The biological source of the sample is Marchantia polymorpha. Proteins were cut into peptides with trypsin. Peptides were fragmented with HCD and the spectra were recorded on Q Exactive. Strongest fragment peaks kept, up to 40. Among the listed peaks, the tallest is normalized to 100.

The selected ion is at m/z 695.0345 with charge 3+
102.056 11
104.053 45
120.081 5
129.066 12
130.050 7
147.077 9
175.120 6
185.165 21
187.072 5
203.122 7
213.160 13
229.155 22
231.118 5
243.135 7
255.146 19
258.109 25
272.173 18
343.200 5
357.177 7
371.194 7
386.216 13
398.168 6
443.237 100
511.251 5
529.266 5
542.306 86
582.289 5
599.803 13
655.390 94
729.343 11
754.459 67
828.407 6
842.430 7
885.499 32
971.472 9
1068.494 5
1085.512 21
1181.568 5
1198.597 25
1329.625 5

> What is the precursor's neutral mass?
2082.082 Da, from (m/z − 1.00728) × 3.

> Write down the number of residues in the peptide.
20 residues.

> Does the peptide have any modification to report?
No, there is none to report.

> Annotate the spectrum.
175.120 (y1); 272.173 (y2); 386.216 (y3); 443.237 (y4); 542.306 (y5); 655.390 (y6); 754.459 (y7); 885.499 (y8); 129.066 (b2); 258.109 (b3); 371.194 (b4); 529.266 (b6); 729.343 (b8); 842.430 (b9); 971.472 (b10); 1085.512 (b11); 1198.597 (b12); 255.146 (y2-NH3); 511.251 (b6-H2O); 582.289 (b7-H2O); 1068.494 (b11-NH3); 1181.568 (b12-NH3); 343.200 (a4); 185.165 (internal VI-CO); 187.072 (internal GE); 203.122 (internal MV-CO); 213.160 (internal VI); 231.118 (internal MV); 243.135 (internal EL); 357.177 (internal LEN); 102.056 (imm. E); 104.053 (imm. M)

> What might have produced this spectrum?
AGELSAAELENLMVIVGNPR
Confidence: firm

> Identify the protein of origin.
Ribosomal protein S18 (AXG93_285s1470, A0A176VRI6), residues 82 to 101; it is shared, with other genes numbering 1.

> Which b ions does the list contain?
b2, b3, b4, b6, b8, b9, b10, b11 and b12.

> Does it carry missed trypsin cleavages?
Count: 0.